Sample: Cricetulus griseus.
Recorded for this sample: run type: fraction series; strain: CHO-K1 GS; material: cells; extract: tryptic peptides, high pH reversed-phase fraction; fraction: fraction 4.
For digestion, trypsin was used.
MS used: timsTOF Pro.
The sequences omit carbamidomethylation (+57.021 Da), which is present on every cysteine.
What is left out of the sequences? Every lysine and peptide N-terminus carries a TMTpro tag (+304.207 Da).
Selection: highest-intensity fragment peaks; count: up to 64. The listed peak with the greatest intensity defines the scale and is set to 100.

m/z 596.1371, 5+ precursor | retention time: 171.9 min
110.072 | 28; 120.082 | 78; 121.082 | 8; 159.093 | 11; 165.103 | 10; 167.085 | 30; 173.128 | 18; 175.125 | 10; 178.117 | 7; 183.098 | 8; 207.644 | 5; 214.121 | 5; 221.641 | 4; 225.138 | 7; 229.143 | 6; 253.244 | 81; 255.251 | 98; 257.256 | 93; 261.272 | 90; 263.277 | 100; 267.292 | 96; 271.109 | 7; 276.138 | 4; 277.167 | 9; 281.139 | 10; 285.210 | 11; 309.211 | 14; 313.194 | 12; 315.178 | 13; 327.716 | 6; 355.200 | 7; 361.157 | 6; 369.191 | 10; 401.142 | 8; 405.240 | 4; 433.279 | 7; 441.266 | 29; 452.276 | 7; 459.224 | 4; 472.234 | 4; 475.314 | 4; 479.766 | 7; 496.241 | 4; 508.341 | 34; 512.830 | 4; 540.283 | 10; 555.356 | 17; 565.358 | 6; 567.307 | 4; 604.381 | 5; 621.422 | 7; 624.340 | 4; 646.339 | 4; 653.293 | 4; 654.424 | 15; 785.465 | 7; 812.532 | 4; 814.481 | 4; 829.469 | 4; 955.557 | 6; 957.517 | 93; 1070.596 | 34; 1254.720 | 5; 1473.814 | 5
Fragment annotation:
- 110.07: Imm-H
- 120.08: Imm-F
- 221.64: b1++
- 327.72: b3++
- 355.20: int PSAV
- 508.34: y2
- 555.36: b2
- 621.42: y3
- 654.42: b3
- 785.47: b4
- 957.52: b6
- 1070.60: b7
Match: HLVMGDIPSAVNAFQEAASLLGK, fairly confident, 90%
Modifications: only the fixed ones
Monoisotopic mass: 2975.6400 Da
Explained intensity: 26%
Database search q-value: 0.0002
Protein's organism: Cricetulus griseus
Observed mass: 2975.649 Da